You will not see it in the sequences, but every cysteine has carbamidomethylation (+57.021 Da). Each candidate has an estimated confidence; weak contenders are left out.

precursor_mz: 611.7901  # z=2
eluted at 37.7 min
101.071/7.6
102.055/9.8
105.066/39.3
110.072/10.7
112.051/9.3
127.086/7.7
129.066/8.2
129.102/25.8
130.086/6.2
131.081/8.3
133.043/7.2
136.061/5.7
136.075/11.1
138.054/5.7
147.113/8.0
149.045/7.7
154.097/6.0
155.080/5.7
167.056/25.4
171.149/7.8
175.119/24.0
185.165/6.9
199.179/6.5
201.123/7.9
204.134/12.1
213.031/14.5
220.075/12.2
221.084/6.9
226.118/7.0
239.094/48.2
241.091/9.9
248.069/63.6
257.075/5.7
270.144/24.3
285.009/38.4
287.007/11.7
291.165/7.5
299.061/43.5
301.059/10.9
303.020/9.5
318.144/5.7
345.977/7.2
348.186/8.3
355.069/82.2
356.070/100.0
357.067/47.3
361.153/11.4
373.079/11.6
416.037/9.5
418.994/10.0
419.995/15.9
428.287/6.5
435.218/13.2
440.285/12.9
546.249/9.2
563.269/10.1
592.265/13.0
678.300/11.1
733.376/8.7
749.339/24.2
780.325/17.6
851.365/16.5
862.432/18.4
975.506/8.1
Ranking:
#1 SCIIADQSGSGK	99%
Bond coverage: 9 of 11
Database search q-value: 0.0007
Precursor neutral mass: 1221.566 Da
Annotated peaks:
imm(Q)	101.071
y1-H2O+	129.102
y1-NH3+	130.086
imm(C(cam))	133.043
y1+	147.113
y2+	204.134
a2+	220.075
b2+	248.069
y3+	291.165
y4+	348.186
b3+	361.153
y5+	435.218
y6-NH3+	546.249
y7+	678.300
y8+	749.339
y10+	975.506

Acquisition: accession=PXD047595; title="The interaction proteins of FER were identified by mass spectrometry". Species sampled: Arabidopsis thaliana. Bead-bound IP proteins denatured in GdmCl, filter-aided (10 kDa) trypsin digestion, C18 StageTip desalting; nano-LC C18 90 min gradient on Q Exactive Plus, top-20 DDA HCD. Proteins were cut into peptides with trypsin. Spectra were recorded on Q Exactive Plus using HCD fragmentation.